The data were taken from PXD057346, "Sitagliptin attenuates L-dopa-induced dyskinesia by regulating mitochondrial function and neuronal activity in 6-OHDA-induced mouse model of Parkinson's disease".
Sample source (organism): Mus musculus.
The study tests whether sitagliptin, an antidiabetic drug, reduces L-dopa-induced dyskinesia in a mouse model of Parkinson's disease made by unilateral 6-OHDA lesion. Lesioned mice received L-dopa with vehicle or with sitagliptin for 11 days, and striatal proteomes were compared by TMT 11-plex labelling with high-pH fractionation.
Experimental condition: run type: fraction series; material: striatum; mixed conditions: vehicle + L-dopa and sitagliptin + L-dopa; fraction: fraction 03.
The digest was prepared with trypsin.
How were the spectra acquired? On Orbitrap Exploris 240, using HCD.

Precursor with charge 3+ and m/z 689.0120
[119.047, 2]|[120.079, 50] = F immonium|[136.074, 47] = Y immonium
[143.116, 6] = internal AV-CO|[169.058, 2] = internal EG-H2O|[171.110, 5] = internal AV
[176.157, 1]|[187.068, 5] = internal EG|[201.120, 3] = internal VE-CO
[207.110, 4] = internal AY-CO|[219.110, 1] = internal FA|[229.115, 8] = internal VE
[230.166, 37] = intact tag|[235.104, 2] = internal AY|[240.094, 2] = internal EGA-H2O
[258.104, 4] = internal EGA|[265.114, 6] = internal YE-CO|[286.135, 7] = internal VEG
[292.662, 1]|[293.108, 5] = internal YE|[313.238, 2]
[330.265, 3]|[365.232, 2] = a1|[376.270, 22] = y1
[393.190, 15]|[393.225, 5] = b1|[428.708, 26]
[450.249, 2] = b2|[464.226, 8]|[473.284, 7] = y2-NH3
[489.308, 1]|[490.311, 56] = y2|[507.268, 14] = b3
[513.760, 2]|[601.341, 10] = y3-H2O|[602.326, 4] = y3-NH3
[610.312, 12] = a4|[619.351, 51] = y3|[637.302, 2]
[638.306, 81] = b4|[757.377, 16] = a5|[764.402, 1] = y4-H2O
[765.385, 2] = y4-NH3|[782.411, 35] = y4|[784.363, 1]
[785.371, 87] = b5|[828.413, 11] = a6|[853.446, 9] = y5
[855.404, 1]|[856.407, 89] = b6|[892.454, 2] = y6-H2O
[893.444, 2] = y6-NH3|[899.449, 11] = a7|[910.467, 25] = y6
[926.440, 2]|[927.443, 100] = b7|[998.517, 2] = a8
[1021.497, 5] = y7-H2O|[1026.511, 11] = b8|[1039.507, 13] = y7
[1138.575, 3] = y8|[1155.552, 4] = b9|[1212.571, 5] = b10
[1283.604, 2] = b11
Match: (+229.16)-YGGMFAAVEGAYENK(+229.16)
ID confidence: almost certain
Not ruled out: none
Modifications: a TMT 6/10/11-plex tag on the N-terminus and a TMT 6/10/11-plex tag on K15; Calculated mass: 2064.0392 Da; Precursor mass error: -12.1 ppm; Backbone bonds with an ion: 14 of 14; Organism: Mus musculus; Observed mass: 2064.014 Da; Stretches of unproven order: none